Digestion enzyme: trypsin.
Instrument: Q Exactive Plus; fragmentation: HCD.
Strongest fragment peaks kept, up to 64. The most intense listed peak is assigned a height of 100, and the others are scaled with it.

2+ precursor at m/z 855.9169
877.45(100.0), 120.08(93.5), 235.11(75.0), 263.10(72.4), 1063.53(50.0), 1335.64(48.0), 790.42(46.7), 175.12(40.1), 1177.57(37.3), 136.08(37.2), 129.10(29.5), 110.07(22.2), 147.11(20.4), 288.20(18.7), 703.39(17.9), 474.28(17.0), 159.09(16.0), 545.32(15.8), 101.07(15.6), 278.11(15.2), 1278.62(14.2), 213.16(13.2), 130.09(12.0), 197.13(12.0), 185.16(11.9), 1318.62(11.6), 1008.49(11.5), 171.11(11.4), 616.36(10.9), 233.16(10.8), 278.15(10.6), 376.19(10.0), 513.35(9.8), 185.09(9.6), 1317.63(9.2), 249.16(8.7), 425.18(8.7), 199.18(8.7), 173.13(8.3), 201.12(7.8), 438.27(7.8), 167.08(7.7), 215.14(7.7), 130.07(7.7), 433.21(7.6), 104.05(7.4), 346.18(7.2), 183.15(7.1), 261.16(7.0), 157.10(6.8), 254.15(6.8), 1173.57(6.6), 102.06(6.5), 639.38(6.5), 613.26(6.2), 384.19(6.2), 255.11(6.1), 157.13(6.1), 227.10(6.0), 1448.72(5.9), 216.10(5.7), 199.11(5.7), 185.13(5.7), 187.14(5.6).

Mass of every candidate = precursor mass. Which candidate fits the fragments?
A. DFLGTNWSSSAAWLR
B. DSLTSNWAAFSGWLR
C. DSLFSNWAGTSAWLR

A, that is, DFLGTNWSSSAAWLR. Compare the matched b and y ions: 16 for A, 3 for B and 5 for C.

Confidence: 99%
What each peak is:
120.08  imm F
159.09  imm W
171.11  int LG
175.12  y1
216.10  int TN
233.16  int FL-CO
235.11  a2
261.16  int FL
263.10  b2
288.20  y2
376.19  b3
433.21  b4
474.28  y3
545.32  y4
616.36  y5
703.39  y6
790.42  y7
877.45  y8
1063.53  y9
1177.57  y10
1278.62  y11
1317.63  y12-H2O
1318.62  y12-NH3
1335.64  y12
1448.72  y13